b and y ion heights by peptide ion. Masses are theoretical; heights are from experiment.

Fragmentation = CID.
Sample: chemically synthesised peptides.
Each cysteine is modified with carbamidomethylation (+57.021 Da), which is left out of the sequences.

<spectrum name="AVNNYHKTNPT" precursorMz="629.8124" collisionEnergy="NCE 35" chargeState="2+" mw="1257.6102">
<mzs>1042.506 544.760 560.304 697.363 570.283 217.118 699.321 521.757 562.262 487.738 594.294 827.416 860.426 928.464 399.199 974.469 331.161 1088.512 430.717 432.209 464.735</mzs>
<intensities>100 83 71 71 69 48 40 37 33 27 27 23 21 13 12 8 6 6 4 4 4</intensities>
<label>"b9" "y9++" "y5" "y6" "b10++" "y2" "b6" "b9++" "b5" "y8++" "y10++" "b7" "y7" "b8" "b4" "y8" "y3" "y9" "y7++" "y4" "b8++"</label>
</spectrum>

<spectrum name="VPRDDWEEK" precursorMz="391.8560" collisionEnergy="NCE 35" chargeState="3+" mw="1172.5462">
<mzs>537.746 385.185 489.220 276.155 449.706 292.145 591.277 405.198 514.228</mzs>
<intensities>100 19 4 3 3 2 2 1 1</intensities>
<label>"y8++" "b6++" "y7++" "y2" "b7++" "b5++" "y4" "y3" "b8++"</label>
</spectrum>

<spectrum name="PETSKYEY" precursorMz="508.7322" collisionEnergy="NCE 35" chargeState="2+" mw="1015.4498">
<mzs>790.362 227.103 418.195 835.383 689.314 182.081 919.404 328.150 706.341 543.277 345.161 395.685 415.182 474.187 602.282 311.124</mzs>
<intensities>100 39 38 26 20 16 16 11 10 8 7 7 5 5 5 3</intensities>
<label>"y6" "b2" "b7++" "b7" "y5" "y1" "y7" "b3" "b6" "b5" "y5++" "y6++" "b4" "y3" "y4" "y2"</label>
</spectrum>

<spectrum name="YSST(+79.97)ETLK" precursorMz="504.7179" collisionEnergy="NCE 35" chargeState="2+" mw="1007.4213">
<mzs>758.333 251.103 845.365 490.287 361.245 260.197 671.301 862.323 423.186 147.113 749.239 379.670 519.149 648.191 338.135</mzs>
<intensities>100 51 41 31 18 7 7 6 5 4 4 3 3 3 1</intensities>
<label>"y6" "b2" "y7" "y4" "y3" "y2" "y5" "b7" "y7++" "y1" "b6" "y6++" "b4" "b5" "b3"</label>
</spectrum>

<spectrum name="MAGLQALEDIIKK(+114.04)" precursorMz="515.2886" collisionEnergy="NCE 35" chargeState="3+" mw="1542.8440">
<mzs>671.390 502.335 706.909 572.286 730.446 929.440 389.251 586.338 685.370 859.488 501.249 615.419 203.085 261.156 486.790 642.880 365.727 373.190 814.413 308.213 430.248 1042.524 260.106 1043.609 1155.608 522.308 972.572</mzs>
<intensities>100 99 93 37 37 35 31 26 24 21 19 17 16 15 15 11 10 10 10 9 9 8 6 5 5 2 2</intensities>
<label>"y11++" "y3" "y12++" "b6" "y5" "b9" "y2" "y9++" "b7" "y6" "b5" "y4" "b2" "y1" "y7++" "y10++" "y5++" "b4" "b8" "y4++" "y6++" "b10" "b3" "y8" "b11" "y8++" "y7"</label>
</spectrum>

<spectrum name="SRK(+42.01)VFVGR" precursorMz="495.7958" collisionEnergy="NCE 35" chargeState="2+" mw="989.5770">
<mzs>478.277 747.451 759.451 816.473 577.346 660.383 244.140 175.119 232.140 331.209 414.246 452.280 513.314 374.229 239.642 330.695 380.229 408.740</mzs>
<intensities>100 73 47 41 38 25 21 18 15 12 9 9 9 8 5 5 5 5</intensities>
<label>"y4" "y6" "b6" "b7" "y5" "b5" "b2" "y1" "y2" "y3" "b3" "y7++" "b4" "y6++" "y4++" "b5++" "b6++" "b7++"</label>
</spectrum>

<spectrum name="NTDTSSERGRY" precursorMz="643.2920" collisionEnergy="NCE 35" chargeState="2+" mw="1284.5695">
<mzs>478.233 552.755 535.747 551.305 395.204 586.271 891.380 216.098 427.709</mzs>
<intensities>100 28 9 9 4 3 3 1 1</intensities>
<label>"y8++" "b10++" "y9++" "y4" "y3" "y10++" "b8" "b2" "y7++"</label>
</spectrum>

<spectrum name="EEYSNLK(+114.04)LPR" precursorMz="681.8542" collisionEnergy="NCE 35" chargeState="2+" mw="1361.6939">
<mzs>385.256 627.394 272.172 552.812 740.478 1091.537 941.553 854.521 978.453 736.315 471.280 1104.616 259.092 617.333 623.231 422.156 427.764 509.188 1188.589 370.742</mzs>
<intensities>100 100 87 60 35 33 32 28 25 17 14 12 6 5 5 4 3 2 2 1</intensities>
<label>"y3" "y4" "y2" "y8++" "y5" "b8" "y7" "y6" "b7" "b6" "y7++" "y8" "b2" "y9++" "b5" "b3" "y6++" "b4" "b9" "y5++"</label>
</spectrum>

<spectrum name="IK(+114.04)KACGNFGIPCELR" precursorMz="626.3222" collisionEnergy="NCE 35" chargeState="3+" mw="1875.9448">
<mzs>674.329 602.319 337.668 545.777 844.435 517.266 577.276 1203.630 761.369 787.413 795.382 288.203 356.229 394.210 417.246 555.361 715.392 882.438 886.456 991.503 1090.546 386.710 443.732 496.255 772.413</mzs>
<intensities>100 96 29 17 17 9 6 6 5 5 5 4 3 2 2 2 2 2 2 2 2 1 1 1 1</intensities>
<label>"y5" "b10++" "y5++" "b9++" "y7" "b8++" "y4" "b10" "y13++" "y6" "b13++" "y2" "b2" "y6++" "y3" "b4" "b5" "y14++" "b7" "y8" "b9" "b6++" "b7++" "y8++" "b6"</label>
</spectrum>